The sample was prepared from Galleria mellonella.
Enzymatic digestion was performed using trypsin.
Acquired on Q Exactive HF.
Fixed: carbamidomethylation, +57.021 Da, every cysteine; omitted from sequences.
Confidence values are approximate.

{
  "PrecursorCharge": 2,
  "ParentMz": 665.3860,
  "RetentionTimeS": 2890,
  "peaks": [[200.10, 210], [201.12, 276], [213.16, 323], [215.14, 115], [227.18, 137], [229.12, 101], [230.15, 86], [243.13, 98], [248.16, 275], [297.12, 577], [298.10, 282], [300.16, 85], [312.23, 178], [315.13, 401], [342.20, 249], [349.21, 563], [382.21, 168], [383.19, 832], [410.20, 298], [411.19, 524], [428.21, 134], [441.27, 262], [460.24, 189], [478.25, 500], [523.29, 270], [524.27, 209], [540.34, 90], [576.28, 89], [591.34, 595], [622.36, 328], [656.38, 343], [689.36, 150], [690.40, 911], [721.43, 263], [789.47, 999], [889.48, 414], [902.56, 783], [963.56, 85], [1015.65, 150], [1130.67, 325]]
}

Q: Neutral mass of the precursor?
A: In daltons, 1328.757, from (m/z − 1.00728) × 2.

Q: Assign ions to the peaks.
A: 248.16 (y2+ +TK), 349.21 (y3+ +T), 478.25 (y4+ +E), 591.34 (y5+ +I), 690.40 (y6+ +V), 789.47 (y7+ +V), 902.56 (y8+ +L), 1015.65 (y9+ +I), 1130.67 (y10+ +D), 200.10 (b2+ +QA), 315.13 (b3+ +D), 428.21 (b4+ +I), 230.15 (y2-H2O+), 460.24 (y4-H2O+), 297.12 (b3-H2O+), 298.10 (b3-NH3+), 410.20 (b4-H2O+), 411.19 (b4-NH3+), 523.29 (b5-H2O+), 524.27 (b5-NH3+), 622.36 (b6-H2O+), 721.43 (b7-H2O+), 963.56 (b9-H2O+), 656.38 (precursor-H2O++), 201.12 (DI-CO internal), 213.16 (LV internal), 215.14 (IE-CO internal), 227.18 (IL internal), 229.12 (DI internal), 243.13 (IE internal), 300.16 (ADI internal), 312.23 (LVV internal), 342.20 (DIL internal), 441.27 (DILV internal)

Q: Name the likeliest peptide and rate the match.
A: QADILVVIETTK
Confidence: very high

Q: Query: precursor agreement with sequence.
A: We calculate m/z 665.3848, so the error is +1.7 ppm.

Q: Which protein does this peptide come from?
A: Apolipophorin (Q68YP1), residues 1227 to 1238; the same sequence is also encoded elsewhere (other genes: 1).